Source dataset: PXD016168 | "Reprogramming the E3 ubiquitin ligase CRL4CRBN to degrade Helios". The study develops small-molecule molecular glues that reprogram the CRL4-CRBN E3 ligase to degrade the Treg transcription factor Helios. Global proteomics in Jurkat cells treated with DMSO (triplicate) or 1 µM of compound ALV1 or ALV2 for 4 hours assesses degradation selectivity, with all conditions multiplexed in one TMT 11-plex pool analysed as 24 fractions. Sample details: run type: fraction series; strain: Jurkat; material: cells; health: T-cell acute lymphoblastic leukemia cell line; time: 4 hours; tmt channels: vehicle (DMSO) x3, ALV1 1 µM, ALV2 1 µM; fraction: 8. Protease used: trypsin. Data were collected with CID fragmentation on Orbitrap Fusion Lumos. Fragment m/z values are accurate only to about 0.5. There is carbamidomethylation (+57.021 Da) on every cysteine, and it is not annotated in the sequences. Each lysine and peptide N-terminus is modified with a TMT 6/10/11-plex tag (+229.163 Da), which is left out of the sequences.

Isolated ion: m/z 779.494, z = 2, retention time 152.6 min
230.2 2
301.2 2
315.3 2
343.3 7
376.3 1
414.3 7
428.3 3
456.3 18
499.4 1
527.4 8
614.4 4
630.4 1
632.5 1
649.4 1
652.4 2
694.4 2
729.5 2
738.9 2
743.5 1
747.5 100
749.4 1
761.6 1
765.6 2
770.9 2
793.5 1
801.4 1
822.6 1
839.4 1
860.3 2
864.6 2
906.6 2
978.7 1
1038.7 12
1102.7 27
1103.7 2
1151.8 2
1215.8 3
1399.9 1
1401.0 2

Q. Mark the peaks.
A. 376.3 y1 +K | 694.4 y4 +NGM[+15.9949] | 1102.7 y8 | 1215.8 y9 +I | 343.3 b1 +L | 456.3 b2 +I | 652.4 b4 +PV | 765.6 b5 +L | 864.6 b6 +V | 978.7 b7 +N | 747.5 b5-H2O | 315.3 a1 | 428.3 a2 | 1103.7 y8 isotope

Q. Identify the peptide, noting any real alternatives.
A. LIPVLVNGM[+15.9949]K
Probability: 0.99

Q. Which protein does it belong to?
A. Transportin-1 (TNPO1, Q92973), residues 308 to 317.

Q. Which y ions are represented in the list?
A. y1, y4, y8 and y9.

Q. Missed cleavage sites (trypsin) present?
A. Missed sites: 0.

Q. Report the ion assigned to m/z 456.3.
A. The ion at m/z 456.3 is b2, corresponding to the first 2 residues (LI), charge 1+.